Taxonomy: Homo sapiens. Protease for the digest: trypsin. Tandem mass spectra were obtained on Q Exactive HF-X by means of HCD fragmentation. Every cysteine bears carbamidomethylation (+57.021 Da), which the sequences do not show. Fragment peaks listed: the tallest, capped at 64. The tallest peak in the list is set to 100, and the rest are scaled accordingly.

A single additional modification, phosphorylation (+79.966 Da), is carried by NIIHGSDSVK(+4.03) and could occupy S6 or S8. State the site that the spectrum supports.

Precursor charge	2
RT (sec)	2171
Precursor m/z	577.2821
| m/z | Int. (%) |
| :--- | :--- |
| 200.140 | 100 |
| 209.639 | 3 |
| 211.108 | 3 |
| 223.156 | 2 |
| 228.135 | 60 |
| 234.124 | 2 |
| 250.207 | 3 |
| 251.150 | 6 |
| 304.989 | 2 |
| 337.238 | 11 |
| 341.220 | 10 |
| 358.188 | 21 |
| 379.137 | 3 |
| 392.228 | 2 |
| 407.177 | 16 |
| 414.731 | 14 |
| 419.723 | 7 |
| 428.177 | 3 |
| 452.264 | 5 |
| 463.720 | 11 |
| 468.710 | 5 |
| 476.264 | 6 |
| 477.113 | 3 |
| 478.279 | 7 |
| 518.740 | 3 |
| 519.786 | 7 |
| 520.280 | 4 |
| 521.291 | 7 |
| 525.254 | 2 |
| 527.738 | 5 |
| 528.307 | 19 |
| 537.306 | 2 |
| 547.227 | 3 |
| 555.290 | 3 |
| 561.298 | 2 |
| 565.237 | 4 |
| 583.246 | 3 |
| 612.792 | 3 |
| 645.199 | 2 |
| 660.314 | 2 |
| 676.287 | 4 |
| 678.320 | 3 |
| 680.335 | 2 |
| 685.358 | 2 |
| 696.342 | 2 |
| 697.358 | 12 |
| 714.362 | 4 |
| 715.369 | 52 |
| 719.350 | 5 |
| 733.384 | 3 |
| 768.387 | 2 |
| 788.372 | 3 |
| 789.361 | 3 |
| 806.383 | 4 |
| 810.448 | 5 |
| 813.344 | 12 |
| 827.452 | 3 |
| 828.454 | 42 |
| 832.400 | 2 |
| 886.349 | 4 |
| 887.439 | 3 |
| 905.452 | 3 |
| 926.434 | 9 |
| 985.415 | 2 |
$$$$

The site is S6, and the peptide is written NIIHGS(+79.97)DSVK(+4.03). On the basis of y3 at 337.238 and y4 at 452.264, the site that fits is S6, not S8.

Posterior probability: 0.99
Annotation: y2 at 250.207, y3 at 337.238, y4 at 452.264, y6 at 676.287, y7 at 813.344, y7++ at 407.177, y8 at 926.434, y8++ at 463.720, b2 at 228.135, b3 at 341.220, b4 at 478.279, y5-H3PO4 at 521.291, y7-H3PO4 at 715.369, y7-H3PO4++ at 358.188, y8-H3PO4 at 828.454, y8-H3PO4++ at 414.731, b2-NH3 at 211.108, b7-H3PO4 at 719.350, b8-H3PO4 at 806.383, b8-H2O at 886.349, b9-H3PO4 at 905.452, b9-H2O at 985.415, a2 at 200.140, IH-CO internal at 223.156, IH internal at 251.150, HGS(+79.97)D internal at 477.113